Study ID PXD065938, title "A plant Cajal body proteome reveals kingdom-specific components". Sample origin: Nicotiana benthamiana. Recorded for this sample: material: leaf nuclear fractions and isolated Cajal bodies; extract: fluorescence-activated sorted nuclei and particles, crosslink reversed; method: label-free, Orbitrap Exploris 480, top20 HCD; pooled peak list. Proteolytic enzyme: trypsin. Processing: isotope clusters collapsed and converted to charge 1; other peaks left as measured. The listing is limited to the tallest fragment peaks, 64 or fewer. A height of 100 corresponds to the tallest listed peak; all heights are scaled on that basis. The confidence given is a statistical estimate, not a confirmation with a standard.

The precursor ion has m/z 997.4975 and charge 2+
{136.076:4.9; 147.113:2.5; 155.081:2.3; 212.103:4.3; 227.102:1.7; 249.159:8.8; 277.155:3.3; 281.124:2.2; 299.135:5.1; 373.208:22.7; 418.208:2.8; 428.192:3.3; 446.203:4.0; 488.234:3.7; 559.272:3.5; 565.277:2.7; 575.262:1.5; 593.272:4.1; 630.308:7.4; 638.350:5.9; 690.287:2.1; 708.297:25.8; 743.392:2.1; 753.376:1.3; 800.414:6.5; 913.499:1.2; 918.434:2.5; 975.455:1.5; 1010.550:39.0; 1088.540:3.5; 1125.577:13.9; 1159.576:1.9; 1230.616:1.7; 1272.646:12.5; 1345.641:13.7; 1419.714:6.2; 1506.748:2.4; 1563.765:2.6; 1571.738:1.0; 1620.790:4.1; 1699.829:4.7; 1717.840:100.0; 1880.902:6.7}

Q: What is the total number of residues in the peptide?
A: It has 19 residues.

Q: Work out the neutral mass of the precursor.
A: 1992.980 Da; that is (m/z − 1.00728) times 2.

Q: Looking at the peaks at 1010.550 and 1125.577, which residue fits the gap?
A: The gap is 115.027, which matches aspartate (D), residue mass 115.027.

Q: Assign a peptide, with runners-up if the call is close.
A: {"LYPGGSFFDPLGLAADPEK": 0.99}

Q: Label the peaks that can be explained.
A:
m/z 1717.840: y17
m/z 1010.550: y10
m/z 373.208: y3
m/z 1125.577: y11
m/z 1272.646: y12
m/z 249.159: a2
m/z 630.308: y6
m/z 1880.902: y18
m/z 800.414: y8
m/z 1419.714: y13
m/z 299.135: int. PGGS
m/z 136.076: Y immonium
m/z 1699.829: y17-H2O
m/z 212.103: int. PGG
m/z 593.272: int. PGGSFF
m/z 1620.790: y16
m/z 446.203: int. PGGSF
m/z 488.234: y4
m/z 559.272: y5
m/z 277.155: b2
m/z 1563.765: y15
m/z 147.113: y1
m/z 1506.748: b15
m/z 155.081: int. PG
m/z 743.392: y7
m/z 227.102: int. PE
m/z 913.499: y9

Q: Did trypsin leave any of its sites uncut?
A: No, none.

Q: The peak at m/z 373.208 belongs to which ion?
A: What appears at m/z 373.208 is y3, namely the last 3 residues (PEK), charge 1+.